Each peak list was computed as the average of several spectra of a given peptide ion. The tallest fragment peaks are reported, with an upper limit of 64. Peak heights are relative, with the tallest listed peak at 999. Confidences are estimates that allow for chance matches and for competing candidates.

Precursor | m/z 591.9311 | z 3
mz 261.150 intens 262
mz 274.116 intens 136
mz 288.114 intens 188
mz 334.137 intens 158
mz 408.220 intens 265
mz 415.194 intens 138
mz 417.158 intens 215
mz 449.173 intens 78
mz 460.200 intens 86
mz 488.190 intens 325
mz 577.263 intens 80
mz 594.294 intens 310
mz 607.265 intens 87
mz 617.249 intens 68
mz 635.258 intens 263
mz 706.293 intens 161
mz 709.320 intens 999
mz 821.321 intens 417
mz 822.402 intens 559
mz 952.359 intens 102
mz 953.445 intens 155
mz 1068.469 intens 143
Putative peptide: SAEEAFADMLDWFNK
Confidence in the match: very strong
Other candidates: none in contention
Calculated monoisotopic mass: 1772.7716 Da
Matched intensity: 97%
Residues whose order the peaks leave open: S1-E3, N14-K15
Ions assigned:
y2 261.15
b3 288.11
internal FAD 334.14
y3 408.22
internal LDW 415.19
b4 417.16
internal DWF 449.17
a5 460.20
b5 488.19
y4-NH3 577.26
y4 594.29
a6 607.27
b6-H2O 617.25
b6 635.26
b7 706.29
y5 709.32
b8 821.32
y6 822.40
b9 952.36
y7 953.45
y8 1068.47

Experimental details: The sample comes from Zea mays. The fragments were produced by CID.